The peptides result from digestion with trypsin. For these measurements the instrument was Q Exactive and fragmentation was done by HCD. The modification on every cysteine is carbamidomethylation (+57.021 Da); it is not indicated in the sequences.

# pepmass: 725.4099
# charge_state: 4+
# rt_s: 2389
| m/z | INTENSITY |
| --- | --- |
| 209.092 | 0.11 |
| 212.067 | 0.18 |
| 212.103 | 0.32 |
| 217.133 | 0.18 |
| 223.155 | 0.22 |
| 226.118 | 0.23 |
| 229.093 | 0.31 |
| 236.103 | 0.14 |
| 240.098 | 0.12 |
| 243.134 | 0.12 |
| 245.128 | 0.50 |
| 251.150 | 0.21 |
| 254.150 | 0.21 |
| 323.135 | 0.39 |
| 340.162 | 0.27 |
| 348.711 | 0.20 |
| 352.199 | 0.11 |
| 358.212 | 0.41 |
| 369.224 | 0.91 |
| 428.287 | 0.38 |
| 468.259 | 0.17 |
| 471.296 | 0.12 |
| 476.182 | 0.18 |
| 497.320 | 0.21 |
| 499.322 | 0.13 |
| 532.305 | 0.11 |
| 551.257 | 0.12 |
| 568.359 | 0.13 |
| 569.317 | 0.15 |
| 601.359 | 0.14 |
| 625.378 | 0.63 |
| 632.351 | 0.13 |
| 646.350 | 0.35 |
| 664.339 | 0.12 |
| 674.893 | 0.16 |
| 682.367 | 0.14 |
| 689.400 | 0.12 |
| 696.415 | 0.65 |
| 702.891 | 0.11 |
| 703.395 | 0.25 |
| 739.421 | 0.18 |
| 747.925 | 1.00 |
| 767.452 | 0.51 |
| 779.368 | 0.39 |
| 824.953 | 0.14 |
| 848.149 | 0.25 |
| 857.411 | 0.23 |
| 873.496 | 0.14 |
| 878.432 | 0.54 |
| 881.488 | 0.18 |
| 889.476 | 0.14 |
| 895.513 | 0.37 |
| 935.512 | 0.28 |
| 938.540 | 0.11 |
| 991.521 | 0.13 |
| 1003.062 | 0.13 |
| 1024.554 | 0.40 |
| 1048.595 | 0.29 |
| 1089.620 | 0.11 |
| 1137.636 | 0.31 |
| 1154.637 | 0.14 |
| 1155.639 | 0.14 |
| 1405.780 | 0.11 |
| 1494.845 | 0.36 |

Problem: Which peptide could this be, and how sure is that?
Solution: NNKPGVLNGFIHIPFILEQAAGAKPPR, probability 0.99

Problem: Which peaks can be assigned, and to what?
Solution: y(14) 2+ at 747.925, y(3) at 369.224, y(7) at 696.415, y(6) at 625.378, y(8) at 767.452, internal-PF at 245.128, internal-IPF at 358.212, y(10) at 1024.554, y(9) at 895.513, y(14) at 1494.845, b(12) 2+ at 646.350, y(11) at 1137.636, b(2) at 229.093, b(3)-NH3 at 340.162, y(24) 3+ at 848.149, internal-IH-CO at 223.155, internal-IH at 251.150, y(4) at 497.320, internal-PGV at 254.150, y(7) 2+ at 348.711, b(16) 2+ at 881.488, internal-PF-CO at 217.133, b(2)-NH3 at 212.067, y(11) 2+ at 569.317, b(15) 2+ at 824.953, b(11) 13C at 1155.639, b(11) at 1154.637, y(5) at 568.359, internal-LE at 243.134, internal-IPFI at 471.296, y(3)-NH3 at 352.199, b(13) 2+ at 702.891

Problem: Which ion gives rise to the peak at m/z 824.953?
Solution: The peak at m/z 824.953 is assigned to b(15) 2+, which represents the first 15 residues (NNKPGVLNGFIHIPF), charge 2+.

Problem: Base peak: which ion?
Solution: That's y(14) 2+ at m/z 747.925, in other words the last 14 residues (PFILEQAAGAKPPR), charge 2+.

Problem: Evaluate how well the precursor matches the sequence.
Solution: Taking 725.4080 as the calculated m/z, the error equals +2.6 ppm.